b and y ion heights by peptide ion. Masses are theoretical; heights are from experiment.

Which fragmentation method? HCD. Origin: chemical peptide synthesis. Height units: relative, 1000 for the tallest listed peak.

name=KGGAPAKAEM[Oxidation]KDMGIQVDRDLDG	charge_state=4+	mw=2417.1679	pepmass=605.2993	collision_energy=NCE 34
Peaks
186.124 (70) = b2
191.066 (289) = y2
314.182 (269) = b4
341.206 (34) = b8^2
395.190 (56) = y7^2
400.873 (36) = b12^3
405.727 (20) = b9^2
411.235 (35) = b5
459.220 (32) = y8^2
479.245 (52) = b10^2
482.272 (228) = b6
501.255 (88) = b15^3
543.292 (65) = b11^2
543.941 (33) = b16^3
544.273 (21) = y10^2
575.278 (232) = y5
600.806 (143) = b12^2
610.367 (106) = b7
666.326 (73) = b13^2
667.340 (39) = b19^3
690.305 (601) = y6
694.837 (368) = b14^2
705.682 (89) = b20^3
743.377 (68) = b21^3
751.379 (202) = b15^2
764.032 (35) = y22^3
789.374 (1000) = y7
810.447 (37) = b9
815.408 (54) = b16^2
917.432 (620) = y8
957.482 (37) = b10
1030.516 (34) = y9
1087.538 (56) = y10
1218.578 (32) = y11

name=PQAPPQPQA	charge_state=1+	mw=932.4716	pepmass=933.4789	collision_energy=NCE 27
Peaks
218.114 (6) = y2
226.119 (15) = b2
297.156 (23) = b3
315.166 (57) = y3
394.208 (83) = b4
443.225 (7) = y4
491.261 (9) = b5
540.278 (41) = y5
619.320 (383) = b6
637.330 (1000) = y6
708.367 (177) = y7
716.373 (10) = b7
844.431 (52) = b8

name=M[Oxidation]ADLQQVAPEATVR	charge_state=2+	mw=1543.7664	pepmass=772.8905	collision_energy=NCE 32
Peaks
175.119 (92) = y1
219.080 (448) = b2
274.187 (28) = y2
334.107 (604) = b3
375.235 (48) = y3
446.272 (129) = y4
447.191 (195) = b4
575.249 (96) = b5
672.367 (782) = y6
703.308 (87) = b6
743.405 (1000) = y7
802.376 (55) = b7
842.473 (593) = y8
873.413 (21) = b8
970.532 (677) = y9
1098.590 (438) = y10
1211.674 (177) = y11
1326.701 (122) = y12
1397.738 (23) = y13

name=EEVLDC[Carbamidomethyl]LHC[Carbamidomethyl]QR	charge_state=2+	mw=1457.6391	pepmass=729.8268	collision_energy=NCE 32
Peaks
175.119 (202) = y1
259.092 (896) = b2
303.178 (78) = y2
358.161 (273) = b3
437.195 (210) = y6^2
463.208 (447) = y3
494.708 (186) = y7^2
551.250 (264) = y8^2
600.267 (625) = y4
600.784 (237) = y9^2
713.351 (292) = y5
873.382 (569) = y6
988.409 (1000) = y7
1101.493 (655) = y8
1200.561 (201) = y9

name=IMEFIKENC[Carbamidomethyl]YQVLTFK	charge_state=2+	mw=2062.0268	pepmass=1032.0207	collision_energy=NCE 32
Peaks
147.113 (263) = y1
245.132 (700) = b2
294.181 (542) = y2
374.174 (1000) = b3
395.229 (625) = y3
508.313 (465) = y4
521.243 (553) = b4
607.381 (275) = y5
634.327 (145) = b5
715.361 (358) = y11^2
735.440 (180) = y6
778.368 (108) = b12^2
898.503 (138) = y7
1172.577 (257) = y9
1301.620 (626) = y10
1429.714 (575) = y11

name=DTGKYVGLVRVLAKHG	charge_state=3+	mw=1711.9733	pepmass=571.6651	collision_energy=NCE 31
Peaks
213.098 (1000) = y2
217.082 (105) = b2
402.198 (62) = b4
412.230 (26) = y4
496.822 (21) = y9^2
525.333 (179) = y10^2
545.306 (22) = b10^2
565.262 (99) = b5
574.867 (228) = y11^2
651.382 (42) = b12^2
656.398 (674) = y12^2
664.330 (42) = b6
686.901 (72) = b13^2
720.446 (114) = y13^2
748.957 (252) = y14^2
750.948 (390) = b14^2
1049.658 (42) = y10